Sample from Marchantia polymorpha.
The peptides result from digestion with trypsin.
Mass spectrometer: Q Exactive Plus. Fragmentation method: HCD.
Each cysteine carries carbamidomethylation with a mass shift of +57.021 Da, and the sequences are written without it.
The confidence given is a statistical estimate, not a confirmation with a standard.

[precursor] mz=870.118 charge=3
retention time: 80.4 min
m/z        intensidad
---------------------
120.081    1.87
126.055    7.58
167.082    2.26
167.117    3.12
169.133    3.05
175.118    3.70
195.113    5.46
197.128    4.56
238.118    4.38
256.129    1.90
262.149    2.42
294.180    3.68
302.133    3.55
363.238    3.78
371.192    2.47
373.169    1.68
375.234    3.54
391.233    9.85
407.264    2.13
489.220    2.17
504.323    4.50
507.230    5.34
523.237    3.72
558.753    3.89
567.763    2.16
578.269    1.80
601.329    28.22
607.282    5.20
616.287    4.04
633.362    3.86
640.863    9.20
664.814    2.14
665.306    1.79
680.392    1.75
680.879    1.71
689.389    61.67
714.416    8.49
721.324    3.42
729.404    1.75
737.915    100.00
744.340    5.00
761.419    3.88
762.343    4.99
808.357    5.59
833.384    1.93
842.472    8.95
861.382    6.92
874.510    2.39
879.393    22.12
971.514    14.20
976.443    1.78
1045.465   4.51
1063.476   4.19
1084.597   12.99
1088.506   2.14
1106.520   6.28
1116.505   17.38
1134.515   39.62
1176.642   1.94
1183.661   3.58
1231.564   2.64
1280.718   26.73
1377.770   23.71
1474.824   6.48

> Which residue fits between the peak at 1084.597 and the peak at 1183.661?
Peak-to-peak difference 99.064; matches valine (V), residue mass 99.068.

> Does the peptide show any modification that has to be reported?
No, there is none to report.

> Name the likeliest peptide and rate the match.
SDVAPHNSAPSAPPPVIEQLPELSR [99%]

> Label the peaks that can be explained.
167.117 -> internal PP-CO, 169.133 -> internal PV-CO, 175.118 -> y1, 195.113 -> internal PP, 197.128 -> internal PV, 238.118 -> internal SAP-H2O, 256.129 -> internal SAP, 262.149 -> y2, 294.180 -> internal PPV, 302.133 -> b3, 371.192 -> internal IEQ, 373.169 -> b4, 375.234 -> y3, 391.233 -> internal PPPV, 407.264 -> internal PPVI, 507.230 -> internal PHNSA, 523.237 -> b11-H2O(2+), 558.753 -> b12-H2O(2+), 567.763 -> b12(2+), 601.329 -> y5, 607.282 -> b6, 616.287 -> b13(2+), 633.362 -> internal PPPVIE, 640.863 -> y11(2+), 664.814 -> b14(2+), 680.392 -> internal PVIEQL, 680.879 -> y12-NH3(2+), 689.389 -> y12(2+), 714.416 -> y6, 721.324 -> b7, 729.404 -> y13-NH3(2+), 737.915 -> y13(2+), 808.357 -> b8, 842.472 -> y7, 861.382 -> b9-H2O, 879.393 -> b9, 971.514 -> y8, 976.443 -> b10, 1045.465 -> b11-H2O, 1063.476 -> b11, 1084.597 -> y9, 1106.520 -> a12, 1116.505 -> b12-H2O, 1134.515 -> b12, 1183.661 -> y10, 1231.564 -> b13, 1280.718 -> y11, 1377.770 -> y12, 1474.824 -> y13

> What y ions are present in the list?
y1, y2, y3, y5, y6, y7, y8, y9, y10, y11, y12 and y13.

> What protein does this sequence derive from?
UBA domain-containing protein (Mp_5g12800, A0AAF6BHQ9), residues 232 to 256 (not unique: other genes encoding it, 1).

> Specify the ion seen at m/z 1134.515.
m/z 1134.515: b12, the first 12 residues (SDVAPHNSAPSA), charge 1+.

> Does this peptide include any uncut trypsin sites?
None.